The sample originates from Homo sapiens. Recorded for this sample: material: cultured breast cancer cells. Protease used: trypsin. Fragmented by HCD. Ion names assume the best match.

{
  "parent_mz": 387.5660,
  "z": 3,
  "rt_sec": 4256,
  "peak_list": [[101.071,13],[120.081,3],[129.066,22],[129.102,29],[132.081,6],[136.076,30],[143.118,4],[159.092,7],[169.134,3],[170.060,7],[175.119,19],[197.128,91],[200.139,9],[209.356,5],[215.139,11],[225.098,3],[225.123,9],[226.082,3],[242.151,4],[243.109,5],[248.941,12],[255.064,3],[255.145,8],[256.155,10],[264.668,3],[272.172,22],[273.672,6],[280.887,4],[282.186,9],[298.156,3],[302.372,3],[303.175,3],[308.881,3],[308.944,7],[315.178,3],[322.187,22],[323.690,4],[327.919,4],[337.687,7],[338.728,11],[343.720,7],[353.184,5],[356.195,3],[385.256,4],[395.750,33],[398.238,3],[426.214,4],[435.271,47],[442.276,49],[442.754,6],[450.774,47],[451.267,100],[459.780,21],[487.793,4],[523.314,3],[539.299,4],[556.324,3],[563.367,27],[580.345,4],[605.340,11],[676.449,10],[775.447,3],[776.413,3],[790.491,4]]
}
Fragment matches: y1 at 175.119 | y2 at 322.187 | y3 at 435.271 | y4 at 563.367 | y4++ at 282.186 | y5 at 676.449 | y5++ at 338.728 | y6 at 790.491 | y6++ at 395.750 | y7++ at 459.780 | y4-NH3++ at 273.672 | y7-NH3++ at 451.267 | b2-H2O at 225.123 | b3-H2O at 353.184 | a2 at 215.139 | int(IQ) at 242.151 | int(QN) at 243.109 | int(IQN) at 356.195 | immonium Q at 101.071 | immonium F at 120.081
Top hit: EIQNLKLFR
Confidence: 99%
Calculated monoisotopic mass: 1159.6713 Da
Error: +4.2 ppm
Bond coverage: 7 of 8
Measured neutral mass: 1159.676 Da